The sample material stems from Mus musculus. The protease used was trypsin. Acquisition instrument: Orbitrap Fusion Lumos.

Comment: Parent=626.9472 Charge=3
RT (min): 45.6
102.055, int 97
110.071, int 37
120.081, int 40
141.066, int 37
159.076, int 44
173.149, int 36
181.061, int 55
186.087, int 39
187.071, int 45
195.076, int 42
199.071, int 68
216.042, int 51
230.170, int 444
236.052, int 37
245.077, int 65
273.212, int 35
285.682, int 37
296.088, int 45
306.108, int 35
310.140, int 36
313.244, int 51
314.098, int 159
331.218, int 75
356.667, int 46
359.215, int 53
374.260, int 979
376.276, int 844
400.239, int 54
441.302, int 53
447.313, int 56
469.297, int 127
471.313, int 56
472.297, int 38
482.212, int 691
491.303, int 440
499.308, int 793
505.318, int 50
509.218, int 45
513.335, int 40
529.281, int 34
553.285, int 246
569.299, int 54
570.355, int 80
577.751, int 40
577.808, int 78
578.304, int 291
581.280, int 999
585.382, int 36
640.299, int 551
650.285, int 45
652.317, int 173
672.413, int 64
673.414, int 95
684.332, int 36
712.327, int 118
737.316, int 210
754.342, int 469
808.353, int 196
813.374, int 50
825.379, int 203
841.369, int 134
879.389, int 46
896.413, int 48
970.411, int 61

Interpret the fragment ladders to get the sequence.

Precursor m/z = 626.9472, charge = 3+, neutral mass = 1877.820 Da.

The y-ion series, read from the C-terminus, with a start of 19.018 (water plus a proton):
y1 376.276: +357.258 = K(+229.16)
y2 491.303: +115.027 = D
y3 640.299: +148.996 = C(+45.99)
y4 754.342: +114.043 = N
y5 825.379: +71.037 = A
y6 896.413: +71.034 = A
Step from the final y ion to the whole peptide (MH+): 982.41 = a gap (residues unknown)

Series: b; read from: N-terminus; start: a proton (1.007):
b1 331.218: +330.211 = T with the terminal +229.16
b2 482.212: +150.994 = C(+47.98)
b3 581.280: +99.068 = V
b4 652.317: +71.037 = A

Between the cleavages of b 652.317 and y 896.413, by the precursor mass: 331.10 = a gap (residues unknown)

Sequence with mass gaps: [TMT6plex]-TC[Trioxidation]VA<331.10>AANC[Methylthio]DK[TMT6plex].

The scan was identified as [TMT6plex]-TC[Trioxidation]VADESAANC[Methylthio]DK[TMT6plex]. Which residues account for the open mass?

DES accounts for the 331.10 gap (calc. 331.102).
Whole peptide: calculated 1877.821 Da, measured 1877.820.

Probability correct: 0.90
Marked peaks: y1 = 376.276; y2 = 491.303; y3 = 640.299; y4 = 754.342; y5 = 825.379; y6 = 896.413; b1 = 331.218; b2 = 482.212; b3 = 581.280; b4 = 652.317; y4-NH3 = 737.316; y5-NH3 = 808.353; y6-NH3 = 879.389; a3 = 553.285; internal SA-H2O = 141.066; internal SA = 159.076; internal AN = 186.087; internal AD = 187.071; internal DE = 245.077; imm. E = 102.055; whole tag = 230.170